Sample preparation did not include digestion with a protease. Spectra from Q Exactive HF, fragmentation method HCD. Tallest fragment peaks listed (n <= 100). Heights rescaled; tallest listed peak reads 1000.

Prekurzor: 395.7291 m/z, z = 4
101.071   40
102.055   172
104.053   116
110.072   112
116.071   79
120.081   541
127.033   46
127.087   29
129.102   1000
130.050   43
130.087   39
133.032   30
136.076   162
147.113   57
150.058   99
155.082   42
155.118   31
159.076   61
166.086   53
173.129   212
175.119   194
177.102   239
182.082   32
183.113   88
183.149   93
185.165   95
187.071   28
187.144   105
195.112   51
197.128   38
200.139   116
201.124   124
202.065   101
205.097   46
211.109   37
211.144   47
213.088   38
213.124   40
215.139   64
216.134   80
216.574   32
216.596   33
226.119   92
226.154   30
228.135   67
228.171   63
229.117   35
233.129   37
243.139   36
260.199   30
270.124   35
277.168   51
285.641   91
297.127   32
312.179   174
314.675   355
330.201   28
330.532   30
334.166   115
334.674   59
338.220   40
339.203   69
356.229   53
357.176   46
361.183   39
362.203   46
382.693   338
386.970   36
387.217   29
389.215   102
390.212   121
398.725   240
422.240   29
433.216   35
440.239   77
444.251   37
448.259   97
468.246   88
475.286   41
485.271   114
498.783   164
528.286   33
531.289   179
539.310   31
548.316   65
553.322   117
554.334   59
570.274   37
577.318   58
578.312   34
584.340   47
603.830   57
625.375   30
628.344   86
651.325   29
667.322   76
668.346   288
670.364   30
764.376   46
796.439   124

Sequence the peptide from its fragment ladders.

From precursor m/z 395.7291 and charge 4+, the neutral mass comes to 1578.887 Da.

With water plus a proton (19.018) as the starting point, the y ladder from the C-terminus reads:
y1 175.119: +156.101 = R
y2 312.179: +137.060 = H
y3 440.239: +128.060 = Q
y4 553.322: +113.083 = L/I
y5 668.346: +115.024 = D
y6 796.439: +128.093 = K
MH+ exceeds the last y ion by 783.46, corresponding to a gap (residues unknown)

From a start of one proton (1.007), the b ions read from the N-terminal end:
b ion 356.229: +355.222 = a gap (residues unknown)
b ion 485.271: +129.042 = E
b ion 584.340: +99.069 = V

Between the cleavages of b 584.340 and y 796.439, by the precursor mass: 200.12 = a gap that could be L/I + S, or T + V

Sequence with mass gaps: <355.222>EV<200.12>KDLQHR. Leu and Ile weigh the same, so both are written L.

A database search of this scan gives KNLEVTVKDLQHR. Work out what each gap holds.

355.222: KNL, 355.222 by calculation
200.12: TV, 200.116 by calculation
Calculated mass 1578.884 Da; observed 1578.887 Da.

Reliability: very strong
Matched peaks: 101.07 is immonium Q, 102.06 is immonium E, 110.07 is immonium H, 175.12 is y1, 226.12 is b2-NH3, 243.14 is b4 2+, 277.17 is y4 2+, 312.18 is y2, 334.67 is y5 2+, 338.22 is b3-H2O, 339.20 is b3-NH3, 356.23 is b3, 357.18 is int. NLE, 390.21 is y6-NH3 2+, 398.73 is y6 2+, 440.24 is y3, 448.26 is y7 2+, 468.25 is b4-NH3, 485.27 is b4, 498.78 is y8 2+, 539.31 is y9-H2O 2+, 548.32 is y9 2+, 553.32 is y4, 584.34 is b5, 603.83 is y10-H2O 2+, 651.33 is y5-NH3, 668.35 is y5, 796.44 is y6